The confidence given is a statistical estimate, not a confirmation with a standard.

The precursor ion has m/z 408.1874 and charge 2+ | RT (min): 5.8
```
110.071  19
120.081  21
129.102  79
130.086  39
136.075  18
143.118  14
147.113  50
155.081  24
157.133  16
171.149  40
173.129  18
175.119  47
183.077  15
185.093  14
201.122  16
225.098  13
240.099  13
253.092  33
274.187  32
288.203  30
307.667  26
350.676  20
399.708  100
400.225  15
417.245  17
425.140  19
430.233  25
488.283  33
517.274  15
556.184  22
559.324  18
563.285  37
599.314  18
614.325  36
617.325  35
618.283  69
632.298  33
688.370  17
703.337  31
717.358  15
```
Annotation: 110.071 imm H | 129.102 y1-H2O | 130.086 y1-NH3 | 147.113 y1 | 225.098 a2 | 253.092 b2 | 350.676 y6²⁺ | 425.140 b4 | 556.184 b5 | 563.285 y5
Peptide matches:
1) DHGDMLK, fairly high
Modified residues: none
Chemical formula: C33H54N10O12S
Calculated mass: 814.3643 Da

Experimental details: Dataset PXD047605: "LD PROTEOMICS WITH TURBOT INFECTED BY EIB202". The material is from Scophthalmus maximus. Conditions of this sample: material: liver lipid droplets; time: 48 hours post-injection; treatment: PBS injection (control). Protease: trypsin. The instrument in this experiment was Q Exactive HF; ions were fragmented by HCD.